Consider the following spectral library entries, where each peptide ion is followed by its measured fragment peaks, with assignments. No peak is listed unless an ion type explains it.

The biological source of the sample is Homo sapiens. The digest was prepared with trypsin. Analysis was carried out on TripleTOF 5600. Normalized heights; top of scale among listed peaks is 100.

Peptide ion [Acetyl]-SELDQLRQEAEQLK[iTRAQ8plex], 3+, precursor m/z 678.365
[
451.317 (100) y1
241.084 (43) b2-H2O
564.402 (42) y2
259.094 (21) b2
130.050 (19) b1
102.056 (17) a1
884.437 (13) b7
372.181 (12) b3
240.099 (12) internal QE-H2O
1141.545 (12) b9
675.433 (10) y3-NH3
692.460 (10) y3
258.111 (10) internal QE
1212.575 (9) b10
201.086 (8) internal EA
487.205 (8) b4
1341.636 (7) b11
305.211 (7) cleaved tag
344.181 (7) a3
1661.912 (7) y11
821.499 (6) y4
728.345 (6) b6
]
Chance of being right: 0.99

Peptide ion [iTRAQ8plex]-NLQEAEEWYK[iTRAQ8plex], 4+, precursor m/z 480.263
[
419.254 (100) b1
159.093 (86) Imm-W
451.319 (80) y1
136.077 (76) Imm-Y
532.341 (38) b2
614.378 (21) y2
305.211 (18) cleaved tag
660.398 (17) b3
201.089 (12) internal EA
173.092 (9) internal EA-CO
789.447 (8) b4
504.345 (8) a2
]
Chance of being right: 0.90